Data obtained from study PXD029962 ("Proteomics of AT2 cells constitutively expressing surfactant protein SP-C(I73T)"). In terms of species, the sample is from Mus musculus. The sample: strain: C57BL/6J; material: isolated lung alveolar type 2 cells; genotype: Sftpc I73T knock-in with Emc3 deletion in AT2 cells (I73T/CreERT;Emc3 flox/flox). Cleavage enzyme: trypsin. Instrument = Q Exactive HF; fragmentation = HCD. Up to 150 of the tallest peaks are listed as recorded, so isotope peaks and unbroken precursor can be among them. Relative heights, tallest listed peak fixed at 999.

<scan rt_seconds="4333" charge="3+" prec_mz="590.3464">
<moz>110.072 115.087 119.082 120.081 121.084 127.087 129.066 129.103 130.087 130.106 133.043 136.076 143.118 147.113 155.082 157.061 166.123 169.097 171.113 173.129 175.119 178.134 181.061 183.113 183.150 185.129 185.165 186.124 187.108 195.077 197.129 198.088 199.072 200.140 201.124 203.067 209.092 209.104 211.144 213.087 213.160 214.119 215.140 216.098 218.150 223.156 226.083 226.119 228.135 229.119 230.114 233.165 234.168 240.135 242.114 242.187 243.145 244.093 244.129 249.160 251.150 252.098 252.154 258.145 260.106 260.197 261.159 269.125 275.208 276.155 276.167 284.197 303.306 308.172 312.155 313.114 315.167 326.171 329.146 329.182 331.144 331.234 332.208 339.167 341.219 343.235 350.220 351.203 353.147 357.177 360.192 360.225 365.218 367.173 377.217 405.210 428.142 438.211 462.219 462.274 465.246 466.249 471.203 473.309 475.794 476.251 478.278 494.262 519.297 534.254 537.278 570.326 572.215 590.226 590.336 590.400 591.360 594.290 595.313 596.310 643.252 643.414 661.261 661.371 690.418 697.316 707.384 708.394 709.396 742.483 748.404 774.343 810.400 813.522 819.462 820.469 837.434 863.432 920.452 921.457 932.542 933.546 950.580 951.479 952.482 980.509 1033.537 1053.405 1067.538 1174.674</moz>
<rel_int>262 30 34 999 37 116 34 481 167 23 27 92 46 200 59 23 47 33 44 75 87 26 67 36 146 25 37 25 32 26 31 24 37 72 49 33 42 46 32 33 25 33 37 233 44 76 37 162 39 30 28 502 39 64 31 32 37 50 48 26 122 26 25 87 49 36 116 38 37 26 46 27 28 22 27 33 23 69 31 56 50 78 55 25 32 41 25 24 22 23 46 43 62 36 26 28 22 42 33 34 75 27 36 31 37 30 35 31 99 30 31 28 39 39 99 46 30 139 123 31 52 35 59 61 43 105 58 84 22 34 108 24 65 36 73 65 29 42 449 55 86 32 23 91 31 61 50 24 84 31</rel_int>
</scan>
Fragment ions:
* 147.113 = y(1)
* 275.208 = y(2)
* 690.418 = y(6)
* 819.462 = y(7)
* 932.542 = y(8)
* 1174.674 = y(10)
* 171.113 = b(2)
* 950.580 = b(9)
* 475.794 = b(9)^2
* 129.103 = y(1)-H2O
* 130.087 = y(1)-NH3
* 143.118 = a(2)
* 130.106 = y(1)-H2O 13C
* 820.469 = y(7) 13C
* 933.546 = y(8) 13C
Assignment: LGPIDVNKLESTNLKK
How sure: high, 90%
Molecular formula: C78H137N21O25
Theoretical neutral mass: 1768.0094 Da
Precursor error: +4.5 ppm
Share of listed intensity explained: 14%
Residues whose order the peaks leave open: L1-G2, P3-V6, N7-K8, S11-L14
Probably mixed in: ISGLIYEETR, charge 2, m/z 590.82; its peaks: y(1) 175.119, b(2) 201.124, b(3) 258.145, y(2) 276.167, y(3) 405.210, y(4) 534.254, y(5) 697.316, y(6) 810.400, y(8) 980.509, y(9) 1067.538